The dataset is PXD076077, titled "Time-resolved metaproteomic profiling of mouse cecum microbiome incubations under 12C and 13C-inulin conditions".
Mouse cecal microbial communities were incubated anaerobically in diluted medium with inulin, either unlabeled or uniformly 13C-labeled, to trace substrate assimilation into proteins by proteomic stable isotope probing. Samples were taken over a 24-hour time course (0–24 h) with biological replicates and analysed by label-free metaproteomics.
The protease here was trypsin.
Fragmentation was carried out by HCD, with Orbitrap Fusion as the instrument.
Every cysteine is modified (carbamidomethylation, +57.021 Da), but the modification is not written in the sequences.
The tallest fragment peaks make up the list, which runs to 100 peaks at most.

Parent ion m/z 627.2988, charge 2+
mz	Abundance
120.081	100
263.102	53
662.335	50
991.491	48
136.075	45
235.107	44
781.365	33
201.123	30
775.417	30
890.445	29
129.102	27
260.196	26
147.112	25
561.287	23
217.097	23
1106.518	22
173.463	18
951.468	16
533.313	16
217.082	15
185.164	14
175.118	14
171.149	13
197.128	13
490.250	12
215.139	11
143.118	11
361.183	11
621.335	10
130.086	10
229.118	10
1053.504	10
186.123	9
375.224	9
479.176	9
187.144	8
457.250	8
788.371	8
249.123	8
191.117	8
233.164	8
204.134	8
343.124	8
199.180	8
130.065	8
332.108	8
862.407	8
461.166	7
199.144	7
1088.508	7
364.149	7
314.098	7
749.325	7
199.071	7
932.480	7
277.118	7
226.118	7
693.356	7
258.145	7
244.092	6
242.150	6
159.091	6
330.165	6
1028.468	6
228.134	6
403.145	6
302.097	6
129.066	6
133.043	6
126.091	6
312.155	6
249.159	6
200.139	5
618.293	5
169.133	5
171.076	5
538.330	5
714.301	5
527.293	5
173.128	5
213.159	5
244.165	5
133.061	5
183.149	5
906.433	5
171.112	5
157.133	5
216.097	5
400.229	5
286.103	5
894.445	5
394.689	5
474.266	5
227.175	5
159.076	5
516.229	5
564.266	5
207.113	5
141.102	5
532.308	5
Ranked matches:
#1 FDTDLTADDLK [0.99]
Calculated mass: 1252.5823 Da
Mass error: +0.6 ppm
Explained intensity: 55%
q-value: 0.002
Neutral mass: 1252.583 Da
Residues whose order the peaks leave open: none
Peak labels: 120.08 = imm F; 129.10 = y1-H2O; 130.09 = y1-NH3; 147.11 = y1; 187.14 = internal LT-CO; 197.13 = internal LT-H2O; 199.07 = internal DT-H2O; 201.12 = internal DL-CO; 215.14 = internal LT; 217.08 = internal DT; 229.12 = internal DL; 235.11 = a2; 260.20 = y2; 263.10 = b2; 302.10 = internal ADD; 312.16 = internal TDL-H2O; 314.10 = internal DTD-H2O; 330.17 = internal TDL; 332.11 = internal DTD; 364.15 = b3; 375.22 = y3; 403.15 = internal TADD; 461.17 = b4-H2O; 479.18 = b4; 490.25 = y4; 561.29 = y5; 618.29 = precursor-H2O^2; 662.34 = y6; 775.42 = y7; 890.45 = y8; 991.49 = y9; 1088.51 = y10-H2O; 1106.52 = y10